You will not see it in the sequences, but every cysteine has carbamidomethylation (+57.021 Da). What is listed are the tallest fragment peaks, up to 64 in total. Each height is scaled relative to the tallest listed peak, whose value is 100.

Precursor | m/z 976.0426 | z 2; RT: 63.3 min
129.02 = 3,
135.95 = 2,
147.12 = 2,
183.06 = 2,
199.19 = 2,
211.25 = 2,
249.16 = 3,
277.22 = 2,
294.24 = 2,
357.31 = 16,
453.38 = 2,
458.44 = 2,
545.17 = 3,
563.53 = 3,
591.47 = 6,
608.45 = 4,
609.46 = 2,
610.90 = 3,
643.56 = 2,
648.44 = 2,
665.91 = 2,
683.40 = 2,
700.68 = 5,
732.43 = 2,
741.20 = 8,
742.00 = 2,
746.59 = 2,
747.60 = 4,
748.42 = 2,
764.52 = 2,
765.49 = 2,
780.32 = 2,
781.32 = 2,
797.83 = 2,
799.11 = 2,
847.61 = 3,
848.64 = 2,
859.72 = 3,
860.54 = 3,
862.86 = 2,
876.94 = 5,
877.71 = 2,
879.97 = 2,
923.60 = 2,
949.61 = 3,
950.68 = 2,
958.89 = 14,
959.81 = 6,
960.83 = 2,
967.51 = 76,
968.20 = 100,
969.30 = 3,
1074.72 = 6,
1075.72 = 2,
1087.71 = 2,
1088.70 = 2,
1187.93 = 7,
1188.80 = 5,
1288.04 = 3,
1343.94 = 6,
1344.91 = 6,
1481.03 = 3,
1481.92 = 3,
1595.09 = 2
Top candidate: QAGTLHGVIVQFGGQTPLK
Assignment confidence: firm, 99%
Mods: none
Chemical formula: C88H143N25O25
Theoretical neutral mass: 1950.0687 Da
Share of listed intensity explained: 49%
Backbone bonds with an ion: 10 of 18
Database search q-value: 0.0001
Identified fragments: 147.12 -> y1 +K, 357.31 -> y3 +PL, 458.44 -> y4 +T, 643.56 -> y6 +GQ, 700.68 -> y7 +G, 847.61 -> y8 +F, 1074.72 -> y10 +VQ, 1187.93 -> y11 +I, 1343.94 -> y13 +GV, 1481.03 -> y14 +H, 741.20 -> y14 2+, 608.45 -> b6, 764.52 -> b8 +GV, 453.38 -> b5-H2O, 591.47 -> b6-NH3, 648.44 -> b7-NH3, 747.60 -> b8-NH3, 859.72 -> b9-H2O, 860.54 -> b9-NH3, 1087.71 -> b11-NH3, 967.51 -> precursor-H2O 2+, 609.46 -> b6 isotope, 748.42 -> b8-NH3 isotope, 848.64 -> y8 isotope, 1075.72 -> y10 isotope, 1188.80 -> y11 isotope, 1344.91 -> y13 isotope, 1481.92 -> y14 isotope

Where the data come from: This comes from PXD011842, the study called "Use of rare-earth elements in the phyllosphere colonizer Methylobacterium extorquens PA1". The sample derives from Methylorubrum extorquens PA1. Recorded for this sample: strain: PA1; material: bacterial cells. Digest: trypsin. Instrument: Orbitrap Fusion, HCD. The fragment scans are low resolution (about ±0.5 m/z).